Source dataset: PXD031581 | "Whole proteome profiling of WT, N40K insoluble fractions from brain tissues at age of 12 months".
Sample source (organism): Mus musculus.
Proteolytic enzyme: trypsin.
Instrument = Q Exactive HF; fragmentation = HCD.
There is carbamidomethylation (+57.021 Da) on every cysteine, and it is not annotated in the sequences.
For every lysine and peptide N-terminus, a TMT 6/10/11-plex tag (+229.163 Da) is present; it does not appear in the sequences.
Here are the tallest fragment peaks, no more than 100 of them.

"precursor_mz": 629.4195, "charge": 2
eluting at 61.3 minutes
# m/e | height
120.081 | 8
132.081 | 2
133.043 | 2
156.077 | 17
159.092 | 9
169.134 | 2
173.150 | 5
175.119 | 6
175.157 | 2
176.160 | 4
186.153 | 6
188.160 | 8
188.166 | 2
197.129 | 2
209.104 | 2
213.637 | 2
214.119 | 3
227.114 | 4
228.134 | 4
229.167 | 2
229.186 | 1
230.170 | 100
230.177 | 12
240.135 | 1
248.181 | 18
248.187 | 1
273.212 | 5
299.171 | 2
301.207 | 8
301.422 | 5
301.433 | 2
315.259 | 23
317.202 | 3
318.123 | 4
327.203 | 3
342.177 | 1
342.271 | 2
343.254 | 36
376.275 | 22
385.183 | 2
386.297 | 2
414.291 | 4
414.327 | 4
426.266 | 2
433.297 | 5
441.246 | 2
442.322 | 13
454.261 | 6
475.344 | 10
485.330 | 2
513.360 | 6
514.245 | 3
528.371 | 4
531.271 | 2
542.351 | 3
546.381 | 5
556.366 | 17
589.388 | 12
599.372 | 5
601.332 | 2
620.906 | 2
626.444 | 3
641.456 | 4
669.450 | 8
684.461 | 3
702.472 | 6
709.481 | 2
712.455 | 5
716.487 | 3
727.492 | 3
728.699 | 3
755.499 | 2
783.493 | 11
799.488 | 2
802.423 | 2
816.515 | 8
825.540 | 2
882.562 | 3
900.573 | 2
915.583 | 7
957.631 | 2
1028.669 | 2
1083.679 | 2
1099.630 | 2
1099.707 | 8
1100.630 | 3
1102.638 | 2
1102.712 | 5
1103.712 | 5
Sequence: AIQGILGK
Reliability: 0.90
Close rivals: none found
PTMs: only the fixed ones; Formula: C52[13C]8H106N12[15N]2O14; Error: +1.8 ppm; Cleavages seen: 7 of 7; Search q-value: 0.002; Protein's organism: Mus musculus
Assignments: 230.17: whole tag, 376.28: y1, 301.21: b1, 273.21: a1, 433.30: y2, 599.37: b4, 546.38: y3, 712.46: b5, 414.29: b2, 641.46: y4-18, 528.37: y3-18, 716.49: y5, 542.35: b3, 882.56: b7, 684.46: a5, 386.30: a2, 620.91: precursor-17(2+), 957.63: y7, 825.54: b6
Likely also present: LVNLNVK (2+, m/z 629.42): 442.32: b2, 475.34: y2, 556.37: b3, 589.39: y3, 669.45: b4, 702.47: y4, 783.49: b5, 816.52: y5, 915.58: y6